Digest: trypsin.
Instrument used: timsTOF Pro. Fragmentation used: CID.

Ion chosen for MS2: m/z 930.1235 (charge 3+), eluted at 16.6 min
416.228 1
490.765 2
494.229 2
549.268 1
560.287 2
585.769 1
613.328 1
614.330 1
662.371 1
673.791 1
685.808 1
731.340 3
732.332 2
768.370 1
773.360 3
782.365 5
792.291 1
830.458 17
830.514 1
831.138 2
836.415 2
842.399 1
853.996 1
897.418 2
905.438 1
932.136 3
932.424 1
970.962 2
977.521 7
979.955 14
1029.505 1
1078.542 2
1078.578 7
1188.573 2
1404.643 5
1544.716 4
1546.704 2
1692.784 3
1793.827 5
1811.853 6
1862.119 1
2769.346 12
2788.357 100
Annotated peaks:
precursor	2788.357
y8	830.458
b19++	979.955
y10	1078.578
y9	977.521
b18	1811.853
b18-H2O	1793.827
b16++	782.365
b16-H2O++	773.360
b17-H2O	1692.784
b16-NH3	1546.704
b18-H2O++	897.418
y23++	1188.573
b19-H2O++	970.962
y11++	613.328
y6	662.371
Sequence: VKNAFGDGLSQ(+0.98)SAEGTFTFPADVTTVK, long shot, 30%; alternatively VKN(+0.98)AFGDGLSQSAEGTFTFPADVTTVK, long shot, 20%
Neutral mass: 2787.349 Da